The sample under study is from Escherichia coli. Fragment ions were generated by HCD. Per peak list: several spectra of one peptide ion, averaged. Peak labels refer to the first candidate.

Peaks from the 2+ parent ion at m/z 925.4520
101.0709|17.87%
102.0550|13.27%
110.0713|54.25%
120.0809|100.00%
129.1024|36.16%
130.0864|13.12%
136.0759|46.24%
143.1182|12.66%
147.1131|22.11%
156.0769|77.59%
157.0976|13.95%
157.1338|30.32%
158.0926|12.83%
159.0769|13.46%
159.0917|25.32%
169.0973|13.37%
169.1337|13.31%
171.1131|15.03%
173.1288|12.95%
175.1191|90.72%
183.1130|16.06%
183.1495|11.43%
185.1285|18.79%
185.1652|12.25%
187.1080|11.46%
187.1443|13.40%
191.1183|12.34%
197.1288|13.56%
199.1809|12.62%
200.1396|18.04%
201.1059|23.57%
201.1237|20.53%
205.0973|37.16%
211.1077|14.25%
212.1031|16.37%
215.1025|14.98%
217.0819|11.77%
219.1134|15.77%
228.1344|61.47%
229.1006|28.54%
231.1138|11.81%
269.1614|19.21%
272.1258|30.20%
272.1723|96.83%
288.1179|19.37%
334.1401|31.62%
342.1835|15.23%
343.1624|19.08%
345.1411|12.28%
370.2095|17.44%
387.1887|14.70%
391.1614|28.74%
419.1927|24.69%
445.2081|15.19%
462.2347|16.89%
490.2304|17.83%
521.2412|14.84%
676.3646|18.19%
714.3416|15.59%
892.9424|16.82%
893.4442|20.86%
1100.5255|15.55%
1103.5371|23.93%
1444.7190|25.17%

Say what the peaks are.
[(156.08, "y1 +H"), (269.16, "y2 +I"), (370.21, "y3 +T"), (714.34, "y6 +SEQ"), (1100.53, "y10"), (205.10, "b2 +FG"), (419.19, "b4 +VD"), (490.23, "b5 +A"), (462.23, "a5"), (272.13, "internal-GVD"), (288.12, "internal-TGE"), (334.14, "internal-DAF"), (343.16, "internal-GVDA"), (345.14, "internal-SEQ"), (387.19, "internal-TGEV"), (101.07, "immonium Q"), (102.06, "immonium E"), (110.07, "immonium H"), (120.08, "immonium F")]

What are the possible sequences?
FGVDAFITGEVSEQTIH
P(correct): 0.99
Not ruled out: none in contention

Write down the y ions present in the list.
y1, y2, y3, y6 and y10.

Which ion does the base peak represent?
The ion at m/z 120.0809 is immonium F, corresponding to the immonium ion of phenylalanine.